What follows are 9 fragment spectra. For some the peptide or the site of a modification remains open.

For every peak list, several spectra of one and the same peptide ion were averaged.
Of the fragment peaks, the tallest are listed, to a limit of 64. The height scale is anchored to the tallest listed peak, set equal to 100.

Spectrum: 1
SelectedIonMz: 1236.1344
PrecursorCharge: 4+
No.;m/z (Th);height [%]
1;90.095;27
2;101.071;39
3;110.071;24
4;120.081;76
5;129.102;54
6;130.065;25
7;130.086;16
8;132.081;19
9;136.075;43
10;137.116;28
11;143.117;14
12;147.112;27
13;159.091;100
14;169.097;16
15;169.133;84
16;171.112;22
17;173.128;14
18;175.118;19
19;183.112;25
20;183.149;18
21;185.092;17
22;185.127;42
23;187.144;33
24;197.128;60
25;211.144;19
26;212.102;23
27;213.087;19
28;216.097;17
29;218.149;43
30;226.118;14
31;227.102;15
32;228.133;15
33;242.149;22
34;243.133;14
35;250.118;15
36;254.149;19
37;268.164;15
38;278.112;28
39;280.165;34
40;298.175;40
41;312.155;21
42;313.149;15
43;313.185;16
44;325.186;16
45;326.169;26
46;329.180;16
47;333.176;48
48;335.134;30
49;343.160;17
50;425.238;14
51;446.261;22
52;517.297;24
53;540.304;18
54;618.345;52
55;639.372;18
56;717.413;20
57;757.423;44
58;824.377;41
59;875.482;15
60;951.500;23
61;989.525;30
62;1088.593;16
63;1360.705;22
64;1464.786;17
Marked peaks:
  159.091 imm W
  120.081 imm F
  129.102 y1-H2O
  618.345 y6
  333.176 y3
  218.149 y2
  298.175 a3
  101.071 imm Q
  989.525 y10
  147.112 y1
  326.169 b3
  517.297 y5
  110.071 imm H
  1360.705 y14
  446.261 y4
  312.155 DPV internal
  717.413 y7
  540.304 PVTLE internal
  639.372 b6
  343.160 INN(deam) internal
  1088.593 y11
  329.180 VTQ internal
  313.185 QAI internal
  130.086 y1-NH3
  875.482 y9
  425.238 b4
Rank 1: LDPVTLEVTQAIHN(deam)DLKPFGATINN(deam)TTQTLWFGNTVNSAVTAIDAK (speculative); LDPVTLEVTQAIHN(deam)DLKPFGATIN(deam)NTTQTLWFGNTVNSAVTAIDAK (speculative); LDPVTLEVTQAIHNDLKPFGATIN(deam)N(deam)TTQTLWFGNTVNSAVTAIDAK (speculative)

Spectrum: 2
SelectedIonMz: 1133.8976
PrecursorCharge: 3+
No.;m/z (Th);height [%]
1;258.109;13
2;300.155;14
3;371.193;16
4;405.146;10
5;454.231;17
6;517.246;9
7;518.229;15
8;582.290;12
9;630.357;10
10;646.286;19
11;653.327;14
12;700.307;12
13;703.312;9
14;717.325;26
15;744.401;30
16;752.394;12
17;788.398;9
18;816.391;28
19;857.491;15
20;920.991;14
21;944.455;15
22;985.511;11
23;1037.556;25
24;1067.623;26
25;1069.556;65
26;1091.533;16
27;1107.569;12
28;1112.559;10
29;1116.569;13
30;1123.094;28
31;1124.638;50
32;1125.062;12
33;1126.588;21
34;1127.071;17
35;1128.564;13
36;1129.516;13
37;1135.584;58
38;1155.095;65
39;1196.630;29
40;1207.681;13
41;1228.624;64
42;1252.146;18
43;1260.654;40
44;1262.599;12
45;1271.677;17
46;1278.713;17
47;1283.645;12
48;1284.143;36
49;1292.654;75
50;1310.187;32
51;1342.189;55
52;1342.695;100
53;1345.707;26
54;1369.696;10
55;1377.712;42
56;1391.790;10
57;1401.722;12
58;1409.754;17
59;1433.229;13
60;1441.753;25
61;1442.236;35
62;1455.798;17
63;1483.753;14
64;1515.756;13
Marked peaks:
  1342.695 y13
  1292.654 y24++
  1069.556 y20++
  1155.095 y22++
  1228.624 y23++
  1342.189 y25++
  1124.638 y11
  1377.712 y26++
  1260.654 y24-CH4SO++
  1284.143 y24-NH3++
  1442.236 y27++ isotope
  1310.187 y25-CH4SO++
  744.401 y7
  1196.630 y23-CH4SO++
  1123.094 y22-CH4SO++
  816.391 b8
  717.325 b7
  1067.623 y10
  1345.707 y26-CH4SO++
  1441.753 y27++
  1037.556 y20-CH4SO++
  1126.588 y21++
  646.286 b6
  1271.677 y12
  1127.071 y21++ isotope
  1455.798 y14
  1278.713 y13-CH4SO
  1409.754 y27-CH4SO++
  454.231 b5-CH4SO
  371.193 b4
  1091.533 b10
  944.455 b9
  857.491 y8
  518.229 b5
  300.155 b3
  653.327 b7-CH4SO
  920.991 y17++
  1207.681 y12-CH4SO
  1129.516 b21-H2O++
  258.109 GEA internal
  1433.229 y27-NH3++
  1262.599 b12
  1283.645 y24-H2O++
  582.290 b6-CH4SO
  700.307 b7-NH3
  752.394 b8-CH4SO
  985.511 y18++
  405.146 GEAM(ox) internal
  1112.559 p-CH4SO+++
  1391.790 y14-CH4SO
  630.357 y6
  788.398 a8
Rank 1: LGEAM(ox)QAVQFGNPAERNDIAM(ox)GPLINAAALER (firm)
Modifications: oxidation on M5 and oxidation on M21; Explained intensity: 87%

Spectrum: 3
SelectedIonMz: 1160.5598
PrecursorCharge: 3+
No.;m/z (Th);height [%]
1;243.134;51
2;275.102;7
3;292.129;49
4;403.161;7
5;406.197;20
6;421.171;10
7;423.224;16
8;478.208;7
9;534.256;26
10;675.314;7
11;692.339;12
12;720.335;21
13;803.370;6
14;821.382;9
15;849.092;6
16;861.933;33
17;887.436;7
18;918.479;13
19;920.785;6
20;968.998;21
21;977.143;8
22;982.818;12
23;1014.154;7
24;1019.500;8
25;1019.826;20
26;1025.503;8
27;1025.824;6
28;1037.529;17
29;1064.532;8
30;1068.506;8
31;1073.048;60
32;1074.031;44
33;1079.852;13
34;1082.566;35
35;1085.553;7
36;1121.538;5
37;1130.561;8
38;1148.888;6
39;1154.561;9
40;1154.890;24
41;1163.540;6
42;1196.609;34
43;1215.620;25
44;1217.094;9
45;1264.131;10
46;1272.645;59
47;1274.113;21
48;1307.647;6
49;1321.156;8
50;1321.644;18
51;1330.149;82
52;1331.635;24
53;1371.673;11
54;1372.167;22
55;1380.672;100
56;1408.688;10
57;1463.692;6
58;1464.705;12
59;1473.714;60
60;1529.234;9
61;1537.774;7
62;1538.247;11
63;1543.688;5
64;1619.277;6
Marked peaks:
  1380.672 y26++
  1330.149 y25++
  1473.714 y27++
  1073.048 y20++
  1272.645 y24++
  243.134 b2
  292.129 YQ internal
  1082.566 y10
  1196.609 y11
  861.933 y16++
  534.256 b4
  1215.620 y23++
  1154.890 p-NH3+++
  1372.167 y26-NH3++
  968.998 y18++
  720.335 b5
  406.197 b3
  1321.644 y25-NH3++
  1037.529 y19++
  1079.852 y29+++
  918.479 y17++
  692.339 a5
  1464.705 y27-H2O++
  1371.673 y26-H2O++
  421.171 EYQ internal
  1264.131 y24-NH3++
  1408.688 y13
  821.382 b6
  1529.234 y28-NH3++
  1154.561 p-H2O+++
  1130.561 y21++
  1025.503 y28+++
  1321.156 y25-H2O++
  403.161 WTN(deam) internal
  478.208 YQW internal
  1619.277 y29++
  1025.824 y28+++ isotope
  1163.540 b9
  803.370 b6-H2O
  1543.688 b13
Rank 1: LEYQWTN(deam)NIGDAHTIGTRPDNGMLSLGVSYR (good); LEYQWTNN(deam)IGDAHTIGTRPDNGMLSLGVSYR (speculative)
Modifications: deamidation on N7; Explained intensity: 78%

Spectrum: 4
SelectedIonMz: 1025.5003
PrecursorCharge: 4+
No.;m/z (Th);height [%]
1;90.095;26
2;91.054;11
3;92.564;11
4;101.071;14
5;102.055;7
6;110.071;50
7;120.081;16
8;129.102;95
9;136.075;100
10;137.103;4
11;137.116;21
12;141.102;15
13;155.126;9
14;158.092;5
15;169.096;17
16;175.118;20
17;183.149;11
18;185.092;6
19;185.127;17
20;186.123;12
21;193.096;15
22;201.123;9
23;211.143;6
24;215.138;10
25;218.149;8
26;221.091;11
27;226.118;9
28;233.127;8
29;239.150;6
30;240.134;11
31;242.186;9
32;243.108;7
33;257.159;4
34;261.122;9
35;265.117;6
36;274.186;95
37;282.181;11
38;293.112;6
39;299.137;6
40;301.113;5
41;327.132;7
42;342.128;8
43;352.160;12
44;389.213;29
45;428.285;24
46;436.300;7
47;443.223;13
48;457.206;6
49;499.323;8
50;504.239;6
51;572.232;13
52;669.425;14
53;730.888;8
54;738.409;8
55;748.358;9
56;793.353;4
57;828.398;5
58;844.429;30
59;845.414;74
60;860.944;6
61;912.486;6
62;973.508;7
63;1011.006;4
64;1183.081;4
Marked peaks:
  136.075 imm Y
  274.186 y2
  845.414 y7
  110.071 imm H
  389.213 y3
  175.118 y1
  120.081 imm F
  101.071 imm Q
  572.232 PPFN(deam)D internal
  352.160 HVD internal
  183.149 IP-CO internal
  748.358 y6
  261.122 PY internal
  242.186 b2
  499.323 b4
  342.128 PDE internal
  233.127 PY-CO internal
  102.055 imm E
  973.508 y8
  327.132 YY internal
  211.143 IP internal
  504.239 y4
  293.112 YE internal
  265.117 TY internal
  299.137 YY-CO internal
  457.206 PPFN(deam) internal
  158.092 y1-NH3
  257.159 y2-NH3
  1011.006 b17-NH3++
Rank 1: LKKEIPDEVHVDPYLC(cam)TYYYEINN(deam)QKPPFN(deam)DVR (tentative); LKKEIPDEVHVDPYLC(cam)TYYYEIN(deam)NQKPPFN(deam)DVR (tentative)

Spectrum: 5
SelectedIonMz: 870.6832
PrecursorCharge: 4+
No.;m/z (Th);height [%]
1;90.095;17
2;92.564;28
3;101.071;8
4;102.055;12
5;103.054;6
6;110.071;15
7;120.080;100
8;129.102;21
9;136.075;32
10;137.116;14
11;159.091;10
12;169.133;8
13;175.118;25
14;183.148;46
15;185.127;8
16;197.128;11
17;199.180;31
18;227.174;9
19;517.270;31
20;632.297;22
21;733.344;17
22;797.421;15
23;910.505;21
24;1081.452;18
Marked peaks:
  120.080 imm F
  199.180 a2
  517.270 y4
  175.118 y1
  632.297 y5
  1081.452 y10
  733.344 y6
  102.055 imm E
  227.174 b2
  101.071 imm Q
Rank 1: LIPITSQNRIPLLQN(deam)GTFDFECGSTTN(deam)NVER (tentative); LIPITSQN(deam)RIPLLQNGTFDFECGSTTN(deam)NVER (speculative)

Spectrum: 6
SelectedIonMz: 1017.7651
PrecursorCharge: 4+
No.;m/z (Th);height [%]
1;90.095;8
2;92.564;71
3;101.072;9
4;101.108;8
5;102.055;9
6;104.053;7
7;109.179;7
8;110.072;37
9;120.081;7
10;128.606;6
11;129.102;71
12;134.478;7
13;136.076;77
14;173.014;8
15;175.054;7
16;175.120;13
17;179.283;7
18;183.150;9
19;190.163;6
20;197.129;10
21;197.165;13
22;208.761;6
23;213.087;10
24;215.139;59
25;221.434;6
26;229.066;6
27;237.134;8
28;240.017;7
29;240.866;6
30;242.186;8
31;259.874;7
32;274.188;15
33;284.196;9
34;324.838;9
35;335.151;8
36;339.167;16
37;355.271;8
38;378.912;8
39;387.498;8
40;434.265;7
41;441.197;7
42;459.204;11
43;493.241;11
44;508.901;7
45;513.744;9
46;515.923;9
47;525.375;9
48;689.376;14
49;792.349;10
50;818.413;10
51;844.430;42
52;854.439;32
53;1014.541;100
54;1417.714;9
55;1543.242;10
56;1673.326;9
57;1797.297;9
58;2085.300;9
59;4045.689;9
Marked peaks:
  1014.541 y8
  110.072 imm H
  689.376 y5
  175.120 y1
  818.413 y6
  525.375 b5
  102.055 imm E
  101.072 imm Q
  284.196 IVA internal
  101.108 a1
  355.271 b3
  242.186 b2
  335.151 y2
  104.053 imm M
Rank 1: KIIVAC(cam)GGAVATSTMAAEEIKELCQN(deam)HNIPVELIQC(cam)R (speculative); KIIVAC(cam)GGAVATSTMAAEEIKELCQNHN(deam)IPVELIQC(cam)R (speculative)

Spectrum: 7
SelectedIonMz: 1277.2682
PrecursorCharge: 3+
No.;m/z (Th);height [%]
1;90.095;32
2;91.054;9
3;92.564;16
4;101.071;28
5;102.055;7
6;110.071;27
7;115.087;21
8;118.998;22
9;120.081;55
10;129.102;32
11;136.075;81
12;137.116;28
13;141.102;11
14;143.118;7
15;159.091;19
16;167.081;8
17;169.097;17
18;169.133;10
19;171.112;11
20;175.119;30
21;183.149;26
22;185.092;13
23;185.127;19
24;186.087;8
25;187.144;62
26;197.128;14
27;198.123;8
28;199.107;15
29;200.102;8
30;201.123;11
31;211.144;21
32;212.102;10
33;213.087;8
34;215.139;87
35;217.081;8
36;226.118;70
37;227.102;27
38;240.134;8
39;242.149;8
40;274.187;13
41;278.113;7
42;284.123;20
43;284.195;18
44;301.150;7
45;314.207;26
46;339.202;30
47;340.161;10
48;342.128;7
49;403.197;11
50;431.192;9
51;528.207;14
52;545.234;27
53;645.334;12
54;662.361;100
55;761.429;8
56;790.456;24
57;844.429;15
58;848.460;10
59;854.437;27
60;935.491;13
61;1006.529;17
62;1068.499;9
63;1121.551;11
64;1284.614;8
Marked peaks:
  662.361 y5
  136.075 imm Y
  120.081 imm F
  175.119 y1
  339.202 PQL internal
  101.071 imm Q
  314.207 TLV internal
  284.123 PEG internal
  1006.529 y9
  935.491 y8
  645.334 y5-NH3
  1121.551 y10
  848.460 y7
  431.192 PEGF internal
  1068.499 b10
  1284.614 y11
  761.429 y6
  102.055 imm E
Rank 1: KTLVYCSEGSPEGFN(deam)PQLFTSGTTYDASSVPLYNR (good)
Modifications: deamidation on N15; Explained intensity: 35%

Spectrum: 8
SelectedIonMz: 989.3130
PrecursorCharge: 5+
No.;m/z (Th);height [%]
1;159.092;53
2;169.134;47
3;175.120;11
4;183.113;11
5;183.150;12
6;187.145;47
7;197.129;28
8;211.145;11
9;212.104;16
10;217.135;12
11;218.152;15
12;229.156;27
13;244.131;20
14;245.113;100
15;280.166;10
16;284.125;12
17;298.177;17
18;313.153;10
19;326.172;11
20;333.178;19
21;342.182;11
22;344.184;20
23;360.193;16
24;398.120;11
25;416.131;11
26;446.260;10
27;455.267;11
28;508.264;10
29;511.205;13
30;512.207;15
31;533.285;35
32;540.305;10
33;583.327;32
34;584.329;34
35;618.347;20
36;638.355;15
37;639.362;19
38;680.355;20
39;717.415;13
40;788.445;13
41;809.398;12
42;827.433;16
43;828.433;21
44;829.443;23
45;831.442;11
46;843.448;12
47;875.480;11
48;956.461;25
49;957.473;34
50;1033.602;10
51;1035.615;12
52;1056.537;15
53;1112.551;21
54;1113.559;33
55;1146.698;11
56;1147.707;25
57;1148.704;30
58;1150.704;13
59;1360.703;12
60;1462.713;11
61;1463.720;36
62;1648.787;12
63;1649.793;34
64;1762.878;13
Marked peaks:
  159.092 imm W
  584.329 b11++
  618.347 y6
  344.184 TLE internal
  333.178 y3
  639.362 b6
  298.177 a3
  218.152 y2
  717.415 y7
  788.445 y8
  1360.703 y14
  326.172 b3
  875.480 y9
  540.305 b10-NH3++
  446.260 y4
  508.264 b5-H2O
Rank 1: LDPVTLEVTKAIHN(deam)DLKPFGATIN(deam)N(deam)TTQTLWFGNTVNSAVTAIDAK (speculative)

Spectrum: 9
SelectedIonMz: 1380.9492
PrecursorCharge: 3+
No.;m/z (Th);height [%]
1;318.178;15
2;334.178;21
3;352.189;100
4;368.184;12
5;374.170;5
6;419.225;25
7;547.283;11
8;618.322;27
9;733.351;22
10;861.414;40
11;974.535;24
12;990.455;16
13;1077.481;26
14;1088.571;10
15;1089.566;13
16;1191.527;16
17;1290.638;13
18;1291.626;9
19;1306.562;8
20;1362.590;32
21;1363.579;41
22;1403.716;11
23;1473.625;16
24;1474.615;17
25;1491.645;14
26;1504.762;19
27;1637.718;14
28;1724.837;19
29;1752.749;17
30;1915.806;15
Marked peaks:
  1363.579 y14
  618.322 y6
  1077.481 y11
  419.225 y4
  974.535 b9
  733.351 y7
  1724.837 b16
  1504.762 b14
  1474.615 y15-NH3
  1473.625 y15-H2O
  990.455 y10
  1191.527 y12
  318.178 b3
  1491.645 y15
  1290.638 b12
  1089.566 b10 isotope
  547.283 y5
  1403.716 b13
  1088.571 b10
  1291.626 b12 isotope
  1306.562 y13
Rank 1: LGFKGETQINSDLTGYGQWEYN(deam)FQGN(deam)NSEGADAQTGNK (tentative); LGFKGETQINSDLTGYGQWEYN(deam)FQGNN(deam)SEGADAQTGNK (speculative); LGFKGETQIN(deam)SDLTGYGQWEYNFQGN(deam)NSEGADAQTGNK (speculative)

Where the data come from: The sample analysed here came from Escherichia coli. The peptide ions were fragmented by HCD.